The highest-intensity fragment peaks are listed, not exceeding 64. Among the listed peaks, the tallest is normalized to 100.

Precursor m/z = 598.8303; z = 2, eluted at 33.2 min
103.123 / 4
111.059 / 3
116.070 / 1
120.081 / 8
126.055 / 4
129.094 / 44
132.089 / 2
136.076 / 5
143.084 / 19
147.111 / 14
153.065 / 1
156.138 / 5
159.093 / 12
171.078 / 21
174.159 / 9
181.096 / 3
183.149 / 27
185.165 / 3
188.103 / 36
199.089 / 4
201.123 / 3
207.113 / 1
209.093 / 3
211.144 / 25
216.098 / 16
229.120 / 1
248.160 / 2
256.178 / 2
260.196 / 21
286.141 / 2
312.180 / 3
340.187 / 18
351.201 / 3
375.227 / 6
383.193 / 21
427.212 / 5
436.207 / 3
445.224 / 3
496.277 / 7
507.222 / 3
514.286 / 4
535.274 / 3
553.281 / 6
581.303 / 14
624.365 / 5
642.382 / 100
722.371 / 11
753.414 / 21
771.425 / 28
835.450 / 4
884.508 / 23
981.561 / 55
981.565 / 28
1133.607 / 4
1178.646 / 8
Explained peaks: 147.111 [y1 +K]; 260.196 [y2 +L]; 375.227 [y3 +D]; 642.382 [y6 +PGL]; 771.425 [y7 +E]; 884.508 [y8 +L]; 981.561 [y9 +P]; 216.098 [b2 +NT]; 753.414 [y7-H2O]; 188.103 [a2]; 183.149 [internal PL-CO]; 201.123 [internal LD-CO]; 211.144 [internal PL]; 229.120 [internal LD]; 286.141 [internal GLD]; 340.187 [internal PLE]; 383.193 [internal PGLD]; 496.277 [internal PGLDL]
ID: NTPLEPGLDLK
Match confidence: firm, 99%
Not ruled out: none close
Molecular formula: C53H89N13O18 | Precursor mass error: +1.0 ppm | Explained intensity: 62% | Bonds covered: 7 of 10 | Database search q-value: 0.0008 | Residues whose order the peaks leave open: N1-T2, P6-L8

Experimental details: Protease used: trypsin.